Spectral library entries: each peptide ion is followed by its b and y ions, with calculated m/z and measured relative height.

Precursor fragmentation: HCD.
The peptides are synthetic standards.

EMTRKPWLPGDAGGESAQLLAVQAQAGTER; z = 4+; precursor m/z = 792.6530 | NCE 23
175.119; I=5 [y1]
304.162; I=6 [y2]
331.167; I=2 [y6^2+]
366.685; I=3 [y7^2+]
405.209; I=13 [y3]
430.715; I=11 [y8^2+]
462.231; I=42 [y4]
480.249; I=13 [y9^2+]
515.767; I=4 [y10^2+]
521.779; I=5 [b8^2+]
533.268; I=43 [y5]
542.596; I=2 [b15^3+]
571.607; I=6 [b16^3+]
572.309; I=6 [y11^2+]
595.286; I=12 [b17^3+]
628.852; I=2 [y12^2+]
637.972; I=31 [b18^3+]
646.334; I=2 [b5]
656.329; I=3 [b11^2+]
661.326; I=60 [y6]
675.667; I=61 [b19^3+]
713.362; I=41 [b20^3+]
720.359; I=3 [b13^2+]
732.363; I=89 [y7]
737.041; I=39 [b21^3+]
748.869; I=6 [b14^2+]
770.063; I=11 [b22^3+]
813.391; I=15 [b15^2+]
836.429; I=21 [b24^3+]
836.437; I=21 [y16^2+]
856.907; I=14 [b16^2+]
860.422; I=86 [y8]
892.425; I=19 [b17^2+]
902.794; I=10 [b26^3+]
956.455; I=100 [b18^2+]
959.490; I=52 [y9]
1012.997; I=74 [b19^2+]
1015.001; I=6 [y21^2+]
1030.528; I=51 [y10]
1042.550; I=6 [b8]
1069.539; I=18 [b20^2+]
1105.057; I=46 [b21^2+]
1143.612; I=15 [y11]
1154.591; I=14 [b22^2+]
1218.621; I=4 [b23^2+]
1256.696; I=3 [y12]

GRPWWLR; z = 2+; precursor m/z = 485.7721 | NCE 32
175.119; I=49 [y1]
214.130; I=35 [b2]
288.203; I=4 [y2]
342.174; I=3 [b5^2+]
379.211; I=42 [y5^2+]
398.716; I=2 [b6^2+]
457.261; I=10 [y6^2+]
474.282; I=15 [y3]
497.262; I=8 [b4]
660.362; I=12 [y4]
683.341; I=23 [b5]
757.414; I=100 [y5]
796.425; I=19 [b6]

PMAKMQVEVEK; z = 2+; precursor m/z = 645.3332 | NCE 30
147.113; I=40 [y1]
229.101; I=52 [b2]
276.155; I=36 [y2]
300.138; I=40 [b3]
375.224; I=32 [y3]
393.704; I=3 [b7^2+]
428.233; I=23 [b4]
458.225; I=9 [b8^2+]
495.768; I=17 [y8^2+]
504.266; I=20 [y4]
507.759; I=10 [b9^2+]
559.273; I=14 [b5]
596.807; I=52 [y10^2+]
603.335; I=17 [y5]
687.332; I=17 [b6]
731.393; I=23 [y6]
786.400; I=24 [b7]
862.434; I=77 [y7]
915.443; I=33 [b8]
990.529; I=43 [y8]
1014.511; I=24 [b9]
1061.566; I=100 [y9]
1143.554; I=16 [b10]
1192.606; I=22 [y10]

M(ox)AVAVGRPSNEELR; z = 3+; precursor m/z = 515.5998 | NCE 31
175.119; I=4 [y1]
219.080; I=18 [b2]
288.203; I=11 [y2]
318.148; I=16 [b3]
389.185; I=2 [b4]
417.246; I=2 [y3]
422.712; I=1 [y7^2+]
443.234; I=1 [b9^2+]
488.254; I=3 [b5]
500.762; I=1 [y8^2+]
529.273; I=22 [y9^2+]
578.807; I=23 [y10^2+]
614.326; I=100 [y11^2+]
660.331; I=1 [y5]
663.860; I=60 [y12^2+]
699.378; I=20 [y13^2+]
747.363; I=1 [y6]
844.416; I=6 [y7]
999.504; I=1 [b10]

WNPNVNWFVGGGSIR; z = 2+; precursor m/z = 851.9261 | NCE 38
175.119; I=49 [y1]
288.203; I=8 [y2]
301.130; I=31 [b2]
432.257; I=4 [y4]
489.278; I=12 [y5]
546.299; I=84 [y6]
611.294; I=11 [b5]
645.368; I=62 [y7]
792.436; I=99 [y8]
978.516; I=59 [y9]
1058.484; I=4 [b8]
1092.558; I=100 [y10]
1191.627; I=30 [y11]
1305.670; I=20 [y12]
1402.723; I=58 [y13]

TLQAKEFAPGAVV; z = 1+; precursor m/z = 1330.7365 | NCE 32
215.139; I=39 [b2]
343.198; I=99 [b3]
414.235; I=67 [b4]
442.266; I=35 [y5]
513.303; I=8 [y6]
542.330; I=18 [b5]
671.372; I=100 [b6]
818.441; I=50 [b7]
889.478; I=78 [b8]
986.531; I=5 [b9]
1114.589; I=11 [b11]
1213.658; I=9 [b12]

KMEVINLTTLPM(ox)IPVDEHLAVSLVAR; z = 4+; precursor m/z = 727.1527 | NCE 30
175.119; I=8 [y1]
246.156; I=2 [y2]
345.224; I=3 [y3]
389.185; I=2 [b3]
414.736; I=6 [b7^2+]
458.309; I=3 [y4]
465.260; I=4 [b8^2+]
469.265; I=2 [y13^3+]
483.298; I=9 [y9^2+]
488.254; I=8 [b4]
545.341; I=17 [y5]
547.819; I=7 [y10^2+]
588.322; I=62 [y16^3+]
605.333; I=7 [y11^2+]
626.017; I=1 [y17^3+]
644.409; I=13 [y6]
654.867; I=1 [y12^2+]
703.394; I=90 [y13^2+]
715.446; I=24 [y7]
759.936; I=30 [y14^2+]
833.453; I=7 [y15^2+]
881.980; I=100 [y16^2+]
929.512; I=8 [b8]
938.522; I=4 [y17^2+]
965.589; I=11 [y9]
1030.560; I=26 [b9]
1094.632; I=9 [y10]
1143.644; I=16 [b10]
1209.659; I=7 [y11]
1209.675; I=7 [y22^2+]
1308.727; I=3 [y12]
1387.732; I=1 [b12]
1405.780; I=43 [y13]
1518.864; I=4 [y14]

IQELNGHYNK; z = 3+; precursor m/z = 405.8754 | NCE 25
147.113; I=40 [y1]
242.150; I=60 [b2]
261.156; I=53 [y2]
281.143; I=9 [y4^2+]
309.653; I=10 [y5^2+]
366.675; I=47 [y6^2+]
371.193; I=20 [b3]
423.217; I=57 [y7^2+]
424.219; I=67 [y3]
484.277; I=2 [b4]
487.738; I=100 [y8^2+]
551.767; I=60 [y9^2+]
561.278; I=28 [y4]
618.299; I=68 [y5]
732.342; I=100 [y6]
845.426; I=48 [y7]
974.469; I=9 [y8]

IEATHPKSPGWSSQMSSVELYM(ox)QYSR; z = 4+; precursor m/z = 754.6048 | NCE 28
175.119; I=31 [y1]
243.134; I=24 [b2]
262.151; I=39 [y2]
425.214; I=53 [y3]
432.189; I=23 [y6^2+]
488.731; I=11 [y7^2+]
502.916; I=17 [b14^3+]
546.596; I=9 [b15^3+]
552.278; I=43 [b5]
553.273; I=98 [y4]
575.607; I=17 [b16^3+]
602.809; I=10 [b11^2+]
604.618; I=16 [b17^3+]
680.655; I=15 [b19^3+]
700.308; I=52 [y5]
753.870; I=57 [b14^2+]
819.391; I=17 [b15^2+]
862.907; I=15 [b16^2+]
863.372; I=100 [y6]
906.423; I=60 [b17^2+]
955.957; I=34 [b18^2+]
976.456; I=35 [y7]
1020.478; I=69 [b19^2+]
1077.020; I=21 [b20^2+]
1105.498; I=30 [y8]
1158.552; I=13 [b21^2+]

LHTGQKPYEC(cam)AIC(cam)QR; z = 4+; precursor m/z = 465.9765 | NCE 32
175.119; I=13 [y1]
232.108; I=4 [y3^2+]
251.150; I=27 [b2]
288.650; I=3 [y4^2+]
303.178; I=10 [y2]
352.198; I=6 [b3]
409.219; I=2 [b4]
463.208; I=100 [y3]
527.769; I=12 [b9^2+]
537.278; I=8 [b5]
576.292; I=24 [y4]
607.785; I=9 [b10^2+]
643.303; I=7 [b11^2+]
647.329; I=4 [y5]
665.373; I=3 [b6]
807.360; I=2 [y6]
936.403; I=1 [y7]

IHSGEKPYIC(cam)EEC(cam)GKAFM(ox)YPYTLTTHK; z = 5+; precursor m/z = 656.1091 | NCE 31
147.113; I=12 [y1]
243.637; I=3 [y4^2+]
251.150; I=100 [b2]
284.172; I=33 [y2]
300.179; I=5 [y5^2+]
338.182; I=13 [b3]
350.703; I=6 [y6^2+]
375.198; I=3 [y9^3+]
375.201; I=3 [b7^2+]
385.219; I=20 [y3]
395.204; I=1 [b4]
456.732; I=5 [b8^2+]
480.761; I=29 [y8^2+]
486.267; I=51 [y4]
513.274; I=14 [b9^2+]
524.246; I=8 [b5]
535.234; I=2 [b13^3+]
562.293; I=4 [y9^2+]
593.290; I=9 [b10^2+]
596.940; I=2 [b15^3+]
599.351; I=41 [y5]
620.619; I=16 [b16^3+]
652.341; I=7 [b6]
657.811; I=10 [b11^2+]
669.641; I=37 [b17^3+]
697.989; I=27 [y17^3+]
700.399; I=94 [y6]
718.653; I=18 [b18^3+]
722.332; I=8 [b12^2+]
751.332; I=3 [y18^3+]
773.008; I=10 [b19^3+]
802.348; I=4 [b13^2+]
805.359; I=7 [b20^3+]
830.858; I=4 [b14^2+]
863.462; I=32 [y7]
894.906; I=4 [b15^2+]
912.457; I=4 [b8]
930.424; I=3 [b16^2+]
960.515; I=32 [y8]
1025.542; I=4 [b9]
1046.479; I=4 [y17^2+]
1077.476; I=5 [b18^2+]
1123.578; I=4 [y9]

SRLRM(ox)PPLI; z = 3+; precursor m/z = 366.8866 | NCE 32
132.102; I=36 [y1]
244.140; I=3 [b2]
257.166; I=27 [b4^2+]
330.684; I=100 [b5^2+]
379.211; I=38 [b6^2+]
427.737; I=9 [b7^2+]
439.292; I=10 [y4]
484.279; I=10 [b8^2+]
513.326; I=2 [b4]
854.466; I=2 [b7]